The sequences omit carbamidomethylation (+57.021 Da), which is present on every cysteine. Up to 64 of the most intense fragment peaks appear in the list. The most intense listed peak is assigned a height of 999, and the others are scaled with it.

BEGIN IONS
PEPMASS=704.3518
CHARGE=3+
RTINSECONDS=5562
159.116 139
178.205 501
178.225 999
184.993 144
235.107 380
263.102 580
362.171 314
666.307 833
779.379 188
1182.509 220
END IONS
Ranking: {"DFVLVK[GG]LCQDLPCFSR": "high"}
Elemental formula: C93H147N25O27S2 | Theoretical neutral mass: 2110.0340 Da | Error: -0.2 ppm | Intensity explained: 58% | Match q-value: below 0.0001 | Source protein: Histone acetyltransferase type B catalytic subunit (HAT1, O14929) | Precursor neutral mass: 2110.034 Da | Stretches of unproven order: D1-F2, L4-L7, C8-D10, P12-R16
Assigned peaks: 666.31 = y5+ | 263.10 = b2+ | 235.11 = a2+ | 362.17 = b3+ | 1182.51 = y9+ | 779.38 = y6+

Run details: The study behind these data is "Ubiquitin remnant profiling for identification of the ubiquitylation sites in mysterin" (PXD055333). Sample organism: Homo sapiens. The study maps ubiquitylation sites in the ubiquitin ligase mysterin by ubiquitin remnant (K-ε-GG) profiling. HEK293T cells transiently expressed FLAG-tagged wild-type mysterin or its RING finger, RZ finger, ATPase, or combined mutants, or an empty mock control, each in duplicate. Conditions of this sample: strain: HEK293T; material: cells; genotype: mysterin wild type overexpression; extract: K-ε-GG ubiquitin remnant peptide enrichment. The digest was prepared with trypsin. Run on Orbitrap Fusion Lumos, fragmented with HCD.